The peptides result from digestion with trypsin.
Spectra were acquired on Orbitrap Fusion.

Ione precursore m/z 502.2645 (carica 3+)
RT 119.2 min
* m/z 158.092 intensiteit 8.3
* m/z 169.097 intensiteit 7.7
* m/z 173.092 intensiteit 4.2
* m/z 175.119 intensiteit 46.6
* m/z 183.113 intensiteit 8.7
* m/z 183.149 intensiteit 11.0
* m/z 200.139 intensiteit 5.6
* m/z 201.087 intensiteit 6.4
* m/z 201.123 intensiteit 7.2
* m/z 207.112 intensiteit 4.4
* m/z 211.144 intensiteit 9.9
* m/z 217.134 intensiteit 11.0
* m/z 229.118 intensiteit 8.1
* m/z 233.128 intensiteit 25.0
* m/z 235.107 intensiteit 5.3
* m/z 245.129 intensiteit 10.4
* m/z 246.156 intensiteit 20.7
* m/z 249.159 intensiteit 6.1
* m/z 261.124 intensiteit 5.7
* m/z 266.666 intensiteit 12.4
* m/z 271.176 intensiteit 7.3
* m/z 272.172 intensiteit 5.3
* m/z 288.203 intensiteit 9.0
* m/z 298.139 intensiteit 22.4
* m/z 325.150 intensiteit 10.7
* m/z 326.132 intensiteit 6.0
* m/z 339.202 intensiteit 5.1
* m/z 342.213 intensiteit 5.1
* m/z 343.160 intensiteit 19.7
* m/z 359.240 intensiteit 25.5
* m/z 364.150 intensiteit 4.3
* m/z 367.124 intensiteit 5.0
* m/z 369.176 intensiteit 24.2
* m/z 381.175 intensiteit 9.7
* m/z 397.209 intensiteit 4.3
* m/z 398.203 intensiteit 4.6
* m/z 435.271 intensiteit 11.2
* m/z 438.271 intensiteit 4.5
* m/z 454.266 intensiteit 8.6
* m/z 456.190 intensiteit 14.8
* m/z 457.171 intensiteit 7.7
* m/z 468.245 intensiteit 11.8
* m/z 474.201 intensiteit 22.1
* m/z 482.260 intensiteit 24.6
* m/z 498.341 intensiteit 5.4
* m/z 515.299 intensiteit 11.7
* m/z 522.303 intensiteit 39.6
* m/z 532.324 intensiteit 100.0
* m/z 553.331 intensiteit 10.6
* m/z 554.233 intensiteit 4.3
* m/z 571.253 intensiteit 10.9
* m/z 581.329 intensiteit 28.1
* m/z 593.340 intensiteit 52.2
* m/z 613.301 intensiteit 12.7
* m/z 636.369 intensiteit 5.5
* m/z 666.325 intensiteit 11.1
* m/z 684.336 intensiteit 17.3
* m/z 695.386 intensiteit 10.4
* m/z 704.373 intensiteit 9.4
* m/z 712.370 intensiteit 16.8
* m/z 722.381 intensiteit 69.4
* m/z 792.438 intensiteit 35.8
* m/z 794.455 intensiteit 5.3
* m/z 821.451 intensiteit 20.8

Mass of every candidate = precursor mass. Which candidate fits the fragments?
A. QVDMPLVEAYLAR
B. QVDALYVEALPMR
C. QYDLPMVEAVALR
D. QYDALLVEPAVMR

Option A.

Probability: 99%
Peaks accounted for: 158.092 [y1-NH3], 173.092 [int. EA-CO], 175.119 [y1], 183.149 [int. PL-CO], 200.139 [a2], 201.087 [int. EA], 201.123 [int. VE-CO], 207.112 [int. AY-CO], 211.144 [int. PL], 229.118 [int. VE], 235.107 [int. AY], 246.156 [y2], 325.150 [b3-H2O], 326.132 [b3-NH3], 342.213 [y3-NH3], 343.160 [b3], 359.240 [y3], 364.150 [int. EAY], 456.190 [b4-H2O], 457.171 [b4-NH3], 474.201 [b4], 522.303 [y4], 554.233 [b5-NH3], 571.253 [b5], 593.340 [y5], 666.325 [b6-H2O], 684.336 [b6], 704.373 [y6-H2O], 722.381 [y6], 821.451 [y7]